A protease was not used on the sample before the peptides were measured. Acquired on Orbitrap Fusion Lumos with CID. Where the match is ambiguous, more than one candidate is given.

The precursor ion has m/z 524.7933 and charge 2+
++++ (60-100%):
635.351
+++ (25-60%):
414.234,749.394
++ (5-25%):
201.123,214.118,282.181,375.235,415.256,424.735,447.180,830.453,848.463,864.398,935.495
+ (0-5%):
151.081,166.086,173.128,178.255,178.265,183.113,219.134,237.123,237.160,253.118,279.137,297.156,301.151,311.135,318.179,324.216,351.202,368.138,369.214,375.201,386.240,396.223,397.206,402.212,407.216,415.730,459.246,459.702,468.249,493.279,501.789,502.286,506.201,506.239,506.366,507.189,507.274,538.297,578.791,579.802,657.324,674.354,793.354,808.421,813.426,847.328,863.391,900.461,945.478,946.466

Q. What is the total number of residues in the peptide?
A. Number of residues: 9.

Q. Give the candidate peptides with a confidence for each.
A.
  ISVNPYRSL (secure, 99%)

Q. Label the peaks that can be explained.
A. y5 635.351 | y6 749.394 | b4 414.234 | y7 848.463 | b3-H2O 282.181 | y7^2 424.735 | b7 830.453 | b2 201.123 | internal VN 214.118 | y8 935.495 | y3 375.235 | b7-NH3 813.426 | y2 219.134 | internal SVN 301.151 | y5^2 318.179 | a2 173.128 | y4 538.297 | b7-NH3^2 407.216 | b7^2 415.730 | y6^2 375.201 | b4-H2O 396.223 | a4 386.240 | b4-NH3 397.206 | b8^2 459.246 | y8^2 468.249 | b6 674.354 | b8-NH3 900.461 | b6-NH3 657.324 | b5-H2O 493.279 | b2-H2O 183.113

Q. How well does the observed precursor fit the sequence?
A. The theoretical value, m/z 524.7929, yields a relative error of +0.7 ppm.

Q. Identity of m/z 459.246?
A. m/z 459.246 = b8^2; the first 8 residues (ISVNPYRS), charge 2+.

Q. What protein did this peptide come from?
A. Unconventional myosin-Ib (MYO1B, O43795), residues 53 to 61.